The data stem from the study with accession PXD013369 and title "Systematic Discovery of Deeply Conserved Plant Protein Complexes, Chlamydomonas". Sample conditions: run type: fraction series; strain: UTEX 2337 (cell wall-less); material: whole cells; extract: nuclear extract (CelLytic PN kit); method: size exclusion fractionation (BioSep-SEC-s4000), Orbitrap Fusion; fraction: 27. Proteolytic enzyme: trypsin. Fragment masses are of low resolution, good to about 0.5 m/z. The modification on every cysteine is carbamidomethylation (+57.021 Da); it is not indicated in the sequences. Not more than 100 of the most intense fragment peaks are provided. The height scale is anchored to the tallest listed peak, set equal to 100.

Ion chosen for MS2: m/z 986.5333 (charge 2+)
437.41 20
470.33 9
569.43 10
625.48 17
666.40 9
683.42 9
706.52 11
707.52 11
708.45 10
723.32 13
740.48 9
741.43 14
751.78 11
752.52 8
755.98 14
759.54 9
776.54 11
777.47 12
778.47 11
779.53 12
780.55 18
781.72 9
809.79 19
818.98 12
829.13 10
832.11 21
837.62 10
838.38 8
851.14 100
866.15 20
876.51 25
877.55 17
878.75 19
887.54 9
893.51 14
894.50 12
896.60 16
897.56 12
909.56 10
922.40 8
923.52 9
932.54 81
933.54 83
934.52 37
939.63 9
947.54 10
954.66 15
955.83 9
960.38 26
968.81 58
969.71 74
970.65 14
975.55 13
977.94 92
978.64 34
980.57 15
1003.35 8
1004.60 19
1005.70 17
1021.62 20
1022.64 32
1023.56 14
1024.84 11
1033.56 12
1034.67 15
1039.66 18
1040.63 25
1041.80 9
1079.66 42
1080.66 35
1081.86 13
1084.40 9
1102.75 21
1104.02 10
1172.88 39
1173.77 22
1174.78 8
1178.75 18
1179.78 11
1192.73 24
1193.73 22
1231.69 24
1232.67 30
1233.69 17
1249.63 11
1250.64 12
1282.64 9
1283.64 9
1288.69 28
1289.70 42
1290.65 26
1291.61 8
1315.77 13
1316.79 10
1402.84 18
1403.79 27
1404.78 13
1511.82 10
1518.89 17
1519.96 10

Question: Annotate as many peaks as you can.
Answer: 437.41 y3; 776.54 b7-H2O; 777.47 b7-NH3; 779.53 y7; 866.15 y16++; 876.51 b8-NH3 or y8-NH3; 893.51 y8 or b8; 975.55 b9-NH3; 977.94 prec-H2O++; 980.57 y9; 1079.66 y10; 1080.66 y10 isotope; 1178.75 y11; 1179.78 y11 isotope; 1315.77 y12; 1316.79 y12 isotope; 1402.84 y13; 1518.89 b15-NH3; 1519.96 b15-NH3 isotope

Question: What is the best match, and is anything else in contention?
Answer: QILTNSHVVSNATAVYVR [99%]

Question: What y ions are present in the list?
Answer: y3, y7, y9, y10, y11, y12, y13 and y16.